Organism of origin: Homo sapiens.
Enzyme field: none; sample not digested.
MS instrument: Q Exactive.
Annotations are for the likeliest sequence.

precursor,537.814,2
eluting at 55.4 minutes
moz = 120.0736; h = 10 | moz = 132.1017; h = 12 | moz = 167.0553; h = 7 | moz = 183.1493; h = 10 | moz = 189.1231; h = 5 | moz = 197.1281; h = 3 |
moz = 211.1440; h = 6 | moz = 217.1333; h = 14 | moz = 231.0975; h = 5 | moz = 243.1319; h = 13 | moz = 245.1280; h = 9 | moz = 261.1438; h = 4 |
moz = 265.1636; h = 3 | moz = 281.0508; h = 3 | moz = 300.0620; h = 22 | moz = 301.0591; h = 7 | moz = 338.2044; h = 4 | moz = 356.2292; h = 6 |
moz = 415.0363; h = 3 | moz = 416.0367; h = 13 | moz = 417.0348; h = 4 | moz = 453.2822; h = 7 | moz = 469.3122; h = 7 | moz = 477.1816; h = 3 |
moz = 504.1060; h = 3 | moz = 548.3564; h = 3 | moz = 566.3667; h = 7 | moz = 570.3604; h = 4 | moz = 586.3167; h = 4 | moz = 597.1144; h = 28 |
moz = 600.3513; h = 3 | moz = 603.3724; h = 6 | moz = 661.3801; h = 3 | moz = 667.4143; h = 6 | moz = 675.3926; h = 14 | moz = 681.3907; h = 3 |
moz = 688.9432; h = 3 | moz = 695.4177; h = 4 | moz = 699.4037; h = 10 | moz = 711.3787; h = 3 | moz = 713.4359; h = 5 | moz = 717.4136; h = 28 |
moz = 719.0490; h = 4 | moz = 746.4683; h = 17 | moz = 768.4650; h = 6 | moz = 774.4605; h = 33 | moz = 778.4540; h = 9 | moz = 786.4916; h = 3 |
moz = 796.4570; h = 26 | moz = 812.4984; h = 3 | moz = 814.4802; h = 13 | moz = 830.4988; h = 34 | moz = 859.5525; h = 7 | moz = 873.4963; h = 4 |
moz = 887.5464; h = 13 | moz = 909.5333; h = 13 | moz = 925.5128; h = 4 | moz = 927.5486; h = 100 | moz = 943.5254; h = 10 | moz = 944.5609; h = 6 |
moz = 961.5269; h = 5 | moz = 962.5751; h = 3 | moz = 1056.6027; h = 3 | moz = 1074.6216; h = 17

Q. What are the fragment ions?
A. 132.10: y1 +L | 261.14: y2 +E | 603.37: y5 +KLT | 717.41: y6 +N | 830.50: y7 +L | 927.55: y8 +P | 245.13: b2 +FP | 600.35: b5 +LNK | 713.44: b6 +L | 814.48: b7 +T | 943.53: b8 +E | 243.13: y2-18 | 699.40: y6-18 | 909.53: y8-18 | 695.42: b6-18 | 925.51: b8-18 | 217.13: a2 | 786.49: a7 | 1074.62: prec | 183.15: int PL-28 | 211.14: int PL | 231.10: int TE | 356.23: int LNK | 453.28: int PLNK | 469.31: int LNKL | 566.37: int PLNKL | 667.41: int PLNKLT

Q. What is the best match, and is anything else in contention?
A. FPLNKLTEL
Estimated probability: 0.99

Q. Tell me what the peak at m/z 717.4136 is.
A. m/z 717.4136: y6, the last 6 residues (NKLTEL), charge 1+.

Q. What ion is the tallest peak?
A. For m/z 927.5486, the assignment is y8: the last 8 residues (PLNKLTEL), charge 1+.